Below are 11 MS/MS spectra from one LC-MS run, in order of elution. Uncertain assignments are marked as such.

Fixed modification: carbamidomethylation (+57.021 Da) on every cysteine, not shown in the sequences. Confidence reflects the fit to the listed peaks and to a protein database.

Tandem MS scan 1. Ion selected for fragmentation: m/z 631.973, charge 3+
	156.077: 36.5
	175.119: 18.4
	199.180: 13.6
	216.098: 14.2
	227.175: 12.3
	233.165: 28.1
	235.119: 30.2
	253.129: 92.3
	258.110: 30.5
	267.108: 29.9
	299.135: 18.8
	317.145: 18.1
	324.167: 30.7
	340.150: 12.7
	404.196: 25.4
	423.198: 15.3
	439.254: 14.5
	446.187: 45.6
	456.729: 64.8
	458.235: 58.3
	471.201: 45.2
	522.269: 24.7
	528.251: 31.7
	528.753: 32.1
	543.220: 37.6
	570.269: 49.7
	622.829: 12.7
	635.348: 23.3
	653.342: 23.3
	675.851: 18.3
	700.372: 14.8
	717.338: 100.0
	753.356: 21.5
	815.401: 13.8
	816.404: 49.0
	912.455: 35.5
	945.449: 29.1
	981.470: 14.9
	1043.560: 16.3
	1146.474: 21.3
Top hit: HEFEPLLDPDNKPGER as its M+1 isotope
Reliability: 90%
Elemental formula: C83H125N23O28
Peak labels: 175.119 (y1) | 267.108 (b2) | 439.254 (int PLLD) | 456.729 (y8 2+) | 458.235 (y4) | 543.220 (b4) | 675.851 (y12 2+) | 700.372 (y6) | 753.356 (b6) | 815.401 (y7) | 816.404 (y7 isotope) | 912.455 (y8) | 981.470 (b8)

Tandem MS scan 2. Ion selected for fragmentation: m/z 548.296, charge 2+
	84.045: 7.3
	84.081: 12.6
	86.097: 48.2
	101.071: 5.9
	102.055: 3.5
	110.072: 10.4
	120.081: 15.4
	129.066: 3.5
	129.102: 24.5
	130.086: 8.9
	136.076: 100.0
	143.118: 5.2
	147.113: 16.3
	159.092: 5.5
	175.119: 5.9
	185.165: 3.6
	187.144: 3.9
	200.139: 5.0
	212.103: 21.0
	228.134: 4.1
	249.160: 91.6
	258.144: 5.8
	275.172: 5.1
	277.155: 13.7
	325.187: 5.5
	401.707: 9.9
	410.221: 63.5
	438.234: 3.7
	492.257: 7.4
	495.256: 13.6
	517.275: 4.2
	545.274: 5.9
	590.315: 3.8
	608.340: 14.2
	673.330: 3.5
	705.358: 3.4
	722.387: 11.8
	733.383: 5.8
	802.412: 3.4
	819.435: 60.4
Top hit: YLPNLGYQK
Reliability: 99%
Elemental formula: C52H78N12O14
Peak labels: 84.045 (imm(Q-NH3)) | 84.081 (imm(K-NH3)) | 86.097 (imm(L/I)) | 101.071 (imm(Q)) | 129.102 (y1-H2O) | 130.086 (y1-NH3) | 136.076 (imm(Y)) | 147.113 (y1) | 200.139 (int NL-CO) | 212.103 (int PN) | 228.134 (int NL) | 249.160 (a2) | 258.144 (y2-NH3) | 275.172 (y2) | 277.155 (b2) | 325.187 (int LPN) | 401.707 (y7-NH3 2+) | 410.221 (y7 2+) | 438.234 (y3) | 495.256 (y4) | 545.274 (int PNLGY) | 608.340 (y5) | 673.330 (int PNLGYQ) | 705.358 (y6-NH3) | 722.387 (y6) | 802.412 (y7-NH3) | 819.435 (y7)

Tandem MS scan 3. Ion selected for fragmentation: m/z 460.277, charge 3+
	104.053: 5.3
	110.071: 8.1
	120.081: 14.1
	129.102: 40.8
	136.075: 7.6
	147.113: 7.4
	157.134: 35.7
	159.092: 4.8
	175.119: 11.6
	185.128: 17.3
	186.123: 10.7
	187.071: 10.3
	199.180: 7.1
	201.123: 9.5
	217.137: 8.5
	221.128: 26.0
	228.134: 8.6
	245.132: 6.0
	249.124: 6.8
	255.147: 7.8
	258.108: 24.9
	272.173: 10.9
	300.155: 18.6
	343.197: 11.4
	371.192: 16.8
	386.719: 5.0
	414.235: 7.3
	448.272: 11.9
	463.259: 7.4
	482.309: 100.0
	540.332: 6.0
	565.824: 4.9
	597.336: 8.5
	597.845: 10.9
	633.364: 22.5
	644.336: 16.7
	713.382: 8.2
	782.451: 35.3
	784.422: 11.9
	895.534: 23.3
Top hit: IADAILGKDPLPR
Reliability: 90%
Elemental formula: C62H107N17O18
Peak labels: 157.134 (a2) | 175.119 (y1) | 185.128 (b2) | 186.123 (int GK) | 187.071 (int AD) | 255.147 (y2-NH3) | 258.108 (int ADA) | 272.173 (y2) | 300.155 (b3) | 343.197 (a4) | 371.192 (b4) | 414.235 (int LGKD) | 448.272 (y8 2+) | 482.309 (y4) | 540.332 (y10 2+) | 597.336 (y5) | 597.845 (y11 2+) | 633.364 (y12 2+) | 782.451 (y7) | 895.534 (y8)

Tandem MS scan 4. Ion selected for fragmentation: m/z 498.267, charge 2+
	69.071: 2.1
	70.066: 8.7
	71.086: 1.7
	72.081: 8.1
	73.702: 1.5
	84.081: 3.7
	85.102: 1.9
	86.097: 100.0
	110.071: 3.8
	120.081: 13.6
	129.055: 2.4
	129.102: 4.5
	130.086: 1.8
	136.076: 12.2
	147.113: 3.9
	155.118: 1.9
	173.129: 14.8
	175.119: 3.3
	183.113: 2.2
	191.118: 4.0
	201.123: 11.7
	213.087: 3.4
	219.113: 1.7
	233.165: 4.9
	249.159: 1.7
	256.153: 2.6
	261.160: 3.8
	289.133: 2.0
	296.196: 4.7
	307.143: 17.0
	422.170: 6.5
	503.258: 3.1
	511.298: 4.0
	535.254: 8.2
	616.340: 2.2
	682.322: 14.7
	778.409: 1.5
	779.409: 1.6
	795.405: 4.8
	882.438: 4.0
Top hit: LSIFLDCK
Reliability: 99%
Elemental formula: C45H74N10O13S
Peak labels: 84.081 (imm(K-NH3)) | 86.097 (imm(L/I)) | 120.081 (imm(F)) | 129.102 (y1-H2O) | 130.086 (y1-NH3) | 147.113 (y1) | 173.129 (a2) | 183.113 (b2-H2O) | 201.123 (b2) | 233.165 (int IF-CO) | 261.160 (int IF) | 289.133 (y2-H2O) | 296.196 (b3-H2O) | 307.143 (y2) | 422.170 (y3) | 535.254 (y4) | 682.322 (y5) | 795.405 (y6) | 882.438 (y7)

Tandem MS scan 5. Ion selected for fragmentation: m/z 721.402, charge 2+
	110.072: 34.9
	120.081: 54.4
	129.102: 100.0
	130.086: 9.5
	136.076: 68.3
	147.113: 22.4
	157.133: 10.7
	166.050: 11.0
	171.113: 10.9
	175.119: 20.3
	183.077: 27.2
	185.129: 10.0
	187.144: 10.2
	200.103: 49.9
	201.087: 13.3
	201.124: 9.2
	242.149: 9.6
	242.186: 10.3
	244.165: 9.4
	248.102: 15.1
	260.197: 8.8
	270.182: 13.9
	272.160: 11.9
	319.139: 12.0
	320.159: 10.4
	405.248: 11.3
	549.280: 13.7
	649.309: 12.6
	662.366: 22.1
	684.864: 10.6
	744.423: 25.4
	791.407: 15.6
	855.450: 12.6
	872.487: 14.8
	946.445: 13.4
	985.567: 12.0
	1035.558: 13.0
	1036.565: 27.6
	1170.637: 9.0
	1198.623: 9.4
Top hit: TGLGQLQGALQDIK
Reliability: 90%
Elemental formula: C62H108N18O21
Peak labels: 129.102 (y1-H2O) | 130.086 (y1-NH3) | 147.113 (y1) | 242.149 (int GAL) | 242.186 (y2-H2O) | 244.165 (a3) | 260.197 (y2) | 272.160 (b3) | 662.366 (y13-NH3 2+) | 744.423 (y7) | 855.450 (y8-NH3) | 872.487 (y8) | 985.567 (y9) | 1170.637 (y11)

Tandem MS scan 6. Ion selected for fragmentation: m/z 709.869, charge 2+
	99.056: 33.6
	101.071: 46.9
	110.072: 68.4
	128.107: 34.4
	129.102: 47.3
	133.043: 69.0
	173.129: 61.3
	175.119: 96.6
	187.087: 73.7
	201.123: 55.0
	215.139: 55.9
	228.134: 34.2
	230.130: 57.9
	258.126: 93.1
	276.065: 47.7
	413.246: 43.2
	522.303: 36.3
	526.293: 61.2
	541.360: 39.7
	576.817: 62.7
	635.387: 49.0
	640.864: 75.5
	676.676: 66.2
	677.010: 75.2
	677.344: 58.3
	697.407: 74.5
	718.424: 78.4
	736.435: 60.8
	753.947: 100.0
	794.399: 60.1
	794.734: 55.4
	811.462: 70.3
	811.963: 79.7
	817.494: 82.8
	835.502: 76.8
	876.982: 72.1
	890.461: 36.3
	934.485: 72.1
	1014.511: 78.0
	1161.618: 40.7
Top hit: AWATVDVALVDMK
Reliability: 60%
Runners-up: other, 40%
Peak labels: 129.102 (y1-H2O) | 230.130 (a2) | 258.126 (b2) | 890.461 (y8) | 1161.618 (y11)

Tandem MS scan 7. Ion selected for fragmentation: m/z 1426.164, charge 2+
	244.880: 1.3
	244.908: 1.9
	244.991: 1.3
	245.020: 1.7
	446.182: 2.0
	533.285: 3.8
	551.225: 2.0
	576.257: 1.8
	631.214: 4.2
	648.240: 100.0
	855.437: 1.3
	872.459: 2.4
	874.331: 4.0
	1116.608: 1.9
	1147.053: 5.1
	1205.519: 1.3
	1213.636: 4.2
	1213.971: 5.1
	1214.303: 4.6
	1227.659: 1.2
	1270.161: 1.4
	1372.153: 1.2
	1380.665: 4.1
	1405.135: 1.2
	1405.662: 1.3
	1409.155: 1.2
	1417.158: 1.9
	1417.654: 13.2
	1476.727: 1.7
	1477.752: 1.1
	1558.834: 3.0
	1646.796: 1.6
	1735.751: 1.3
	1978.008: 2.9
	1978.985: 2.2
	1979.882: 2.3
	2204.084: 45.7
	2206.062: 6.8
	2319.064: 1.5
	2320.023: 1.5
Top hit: RCESDPEAFIGIACEMIPLEVVCR
Reliability: 90%
Elemental formula: C120H195N33O39S4
Peak labels: 446.182 (b3) | 533.285 (y4) | 631.214 (b5-NH3) | 648.240 (b5) | 855.437 (y7-NH3) | 872.459 (y7) | 874.331 (b7) | 1116.608 (y9) | 1205.519 (b10) | 1405.662 (y11) | 1417.158 (prec-H2O 2+) | 1417.654 (prec-NH3 2+) | 1476.727 (y12) | 1646.796 (y14) | 1735.751 (b15) | 1978.008 (y17) | 1979.882 (b17) | 2204.084 (y19) | 2319.064 (b20)

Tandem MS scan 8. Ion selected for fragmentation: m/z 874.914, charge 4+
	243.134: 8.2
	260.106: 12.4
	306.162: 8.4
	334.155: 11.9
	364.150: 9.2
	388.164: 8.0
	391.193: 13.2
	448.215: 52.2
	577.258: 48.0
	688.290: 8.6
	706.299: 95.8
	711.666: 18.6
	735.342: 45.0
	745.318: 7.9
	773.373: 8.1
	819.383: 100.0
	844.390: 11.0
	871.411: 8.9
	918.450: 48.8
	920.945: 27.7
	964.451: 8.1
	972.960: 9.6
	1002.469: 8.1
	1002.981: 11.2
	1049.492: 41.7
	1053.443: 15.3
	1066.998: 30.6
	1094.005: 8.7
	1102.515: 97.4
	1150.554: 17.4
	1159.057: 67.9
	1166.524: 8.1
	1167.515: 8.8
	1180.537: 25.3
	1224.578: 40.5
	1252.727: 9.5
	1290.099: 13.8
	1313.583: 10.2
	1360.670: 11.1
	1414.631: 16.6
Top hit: CVQELDVPHFHHELVYEAIMMVLEEGSER
Reliability: 99%
Elemental formula: C153H234N40O48S3
Peak labels: 243.134 (int EL) | 260.106 (b2) | 364.150 (int YEA) | 388.164 (b3) | 391.193 (y3) | 448.215 (y4) | 577.258 (y5) | 688.290 (y6-H2O) | 706.299 (y6) | 711.666 (b17 3+) | 735.342 (b18 3+) | 745.318 (b6) | 819.383 (y7) | 844.390 (b7) | 871.411 (b14 2+) | 918.450 (y8) | 920.945 (b15 2+) | 1002.469 (b16 2+) | 1049.492 (y9) | 1066.998 (b17 2+) | 1094.005 (b18-NH3 2+) | 1102.515 (b18 2+) | 1150.554 (b19-NH3 2+) | 1159.057 (b19 2+) | 1180.537 (y10) | 1224.578 (b20 2+) | 1290.099 (b21 2+)

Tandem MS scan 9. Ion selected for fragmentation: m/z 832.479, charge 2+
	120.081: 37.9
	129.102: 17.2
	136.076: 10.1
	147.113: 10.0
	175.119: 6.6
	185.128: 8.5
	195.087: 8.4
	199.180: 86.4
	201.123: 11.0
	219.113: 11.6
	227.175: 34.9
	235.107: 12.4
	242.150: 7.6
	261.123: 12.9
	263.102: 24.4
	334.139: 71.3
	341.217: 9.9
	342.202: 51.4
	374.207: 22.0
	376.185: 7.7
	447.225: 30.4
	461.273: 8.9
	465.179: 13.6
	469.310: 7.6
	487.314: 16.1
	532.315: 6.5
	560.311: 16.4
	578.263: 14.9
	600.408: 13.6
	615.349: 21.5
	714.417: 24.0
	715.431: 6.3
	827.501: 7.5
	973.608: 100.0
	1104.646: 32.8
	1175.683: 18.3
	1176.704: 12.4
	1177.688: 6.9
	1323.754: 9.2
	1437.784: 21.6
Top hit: LIDFAMPYIIQVLK
Reliability: 99%
Elemental formula: C81H130N16O19S
Peak labels: 120.081 (imm(F)) | 129.102 (y1-H2O) | 136.076 (imm(Y)) | 147.113 (y1) | 199.180 (a2) | 219.113 (int FA) | 227.175 (b2) | 235.107 (int DF-CO) | 242.150 (int IQ) | 261.123 (int PY) | 263.102 (int DF) | 334.139 (int DFA) | 341.217 (int IQV) | 342.202 (b3) | 374.207 (int PYI) | 376.185 (int IDF) | 447.225 (int IDFA) | 465.179 (int DFAM) | 469.310 (y4-H2O) | 532.315 (a5) | 560.311 (b5) | 600.408 (y5) | 615.349 (int PYIIQ) | 714.417 (int PYIIQV) | 973.608 (y8) | 1104.646 (y9) | 1175.683 (y10) | 1437.784 (y12)

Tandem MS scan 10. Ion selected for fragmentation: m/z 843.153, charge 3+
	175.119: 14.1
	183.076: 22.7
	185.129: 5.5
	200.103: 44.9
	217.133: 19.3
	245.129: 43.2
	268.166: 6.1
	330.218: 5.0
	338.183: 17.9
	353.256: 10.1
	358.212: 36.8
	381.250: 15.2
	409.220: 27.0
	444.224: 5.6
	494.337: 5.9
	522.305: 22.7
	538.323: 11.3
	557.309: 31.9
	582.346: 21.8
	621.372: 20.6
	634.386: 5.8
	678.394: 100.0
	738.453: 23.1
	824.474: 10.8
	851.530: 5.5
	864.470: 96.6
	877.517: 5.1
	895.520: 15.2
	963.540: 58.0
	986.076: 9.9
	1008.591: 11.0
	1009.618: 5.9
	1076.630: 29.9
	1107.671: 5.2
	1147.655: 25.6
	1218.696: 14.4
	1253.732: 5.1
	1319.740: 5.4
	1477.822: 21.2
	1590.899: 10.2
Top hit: AQPFIPIGILGTTAAIVWGVIAYR
Reliability: 99%
Elemental formula: C122H191N29O29
Peak labels: 175.119 (y1) | 183.076 (b2-NH3) | 185.129 (int AI) | 200.103 (b2) | 217.133 (int PF-CO) | 245.129 (int PF) | 268.166 (int PIG) | 338.183 (y2) | 358.212 (int PFI) | 381.250 (int IPIG) | 409.220 (y3) | 444.224 (b4) | 494.337 (int PIGIL) | 522.305 (y4) | 557.309 (b5) | 621.372 (y5) | 678.394 (y6) | 824.474 (b8) | 864.470 (y7) | 963.540 (y8) | 986.076 (y19 2+) | 1076.630 (y9) | 1107.671 (b11) | 1147.655 (y10) | 1218.696 (y11) | 1319.740 (y12) | 1477.822 (y14) | 1590.899 (y15)

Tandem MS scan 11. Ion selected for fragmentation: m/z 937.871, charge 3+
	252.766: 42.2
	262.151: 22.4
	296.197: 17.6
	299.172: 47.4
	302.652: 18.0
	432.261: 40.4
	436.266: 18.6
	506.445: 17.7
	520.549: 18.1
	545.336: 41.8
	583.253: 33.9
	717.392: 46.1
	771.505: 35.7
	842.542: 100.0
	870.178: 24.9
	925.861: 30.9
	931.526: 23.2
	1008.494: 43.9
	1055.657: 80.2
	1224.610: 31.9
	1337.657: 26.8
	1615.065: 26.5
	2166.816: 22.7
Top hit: GLQLGFTPGVLTDATATLNVALLLAVSR
Reliability: 90%
Elemental formula: C127H215N33O38
Peak labels: 262.151 (y2) | 299.172 (b3) | 432.261 (y4) | 545.336 (y5) | 717.392 (b7) | 771.505 (y7) | 842.542 (y8) | 1055.657 (y10)

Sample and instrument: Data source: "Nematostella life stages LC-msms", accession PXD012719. The sample originates from Nematostella vectensis. Digest: trypsin. MS instrument: Q Exactive | fragmentation: HCD.